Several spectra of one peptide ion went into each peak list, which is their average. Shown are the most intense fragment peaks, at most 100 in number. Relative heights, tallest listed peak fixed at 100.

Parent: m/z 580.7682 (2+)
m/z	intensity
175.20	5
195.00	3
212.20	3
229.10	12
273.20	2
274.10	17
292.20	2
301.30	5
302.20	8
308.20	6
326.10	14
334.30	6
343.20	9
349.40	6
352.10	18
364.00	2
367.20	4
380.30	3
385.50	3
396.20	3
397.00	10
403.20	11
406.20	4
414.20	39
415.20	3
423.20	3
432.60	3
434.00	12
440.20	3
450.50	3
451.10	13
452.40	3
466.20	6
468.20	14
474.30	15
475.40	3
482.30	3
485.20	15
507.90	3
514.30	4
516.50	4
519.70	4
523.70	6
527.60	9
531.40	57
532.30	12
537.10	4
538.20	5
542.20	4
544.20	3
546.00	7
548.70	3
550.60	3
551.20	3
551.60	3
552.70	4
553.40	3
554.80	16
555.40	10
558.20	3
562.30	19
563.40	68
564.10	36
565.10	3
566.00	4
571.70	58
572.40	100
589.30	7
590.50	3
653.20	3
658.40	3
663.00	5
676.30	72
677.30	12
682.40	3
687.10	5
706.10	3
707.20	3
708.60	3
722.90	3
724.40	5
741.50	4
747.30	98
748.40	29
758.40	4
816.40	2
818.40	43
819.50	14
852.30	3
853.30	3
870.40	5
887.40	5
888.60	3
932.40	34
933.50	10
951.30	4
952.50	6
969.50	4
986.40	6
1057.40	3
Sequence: NNNAASDAEVR
Confidence in the match: 99%
Matched intensity: 49%
Backbone bonds with an ion: 9 of 10
From protein: Dimethyladenosine transferase (dim1, Q9USU2)
Position in protein: 8-18
Stretches of unproven order: none
Assignments: y1 (175.20); b2 (229.10); y2 (274.10); b3-NH3 (326.10); b3 (343.20); b4-H2O (396.20); b4-NH3 (397.00); y3 (403.20); b4 (414.20); b4 iso1 (415.20); b5-NH3 (468.20); y4 (474.30); y4 iso1 (475.40); b5 (485.20); precursor-H2O^2+ (571.70); y5 (589.30); y6-H2O (658.40); y6 (676.30); y6 iso1 (677.30); y7 (747.30); y7 iso1 (748.40); b8 (758.40); y8 (818.40); y8 iso1 (819.50); b9-NH3 (870.40); b9 (887.40); b9 iso1 (888.60); y9 (932.40); y9 iso1 (933.50); b10 (986.40)

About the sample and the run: Sample organism: Schizosaccharomyces pombe. Fragmentation by CID. The fragment scans are low resolution (about ±0.5 m/z).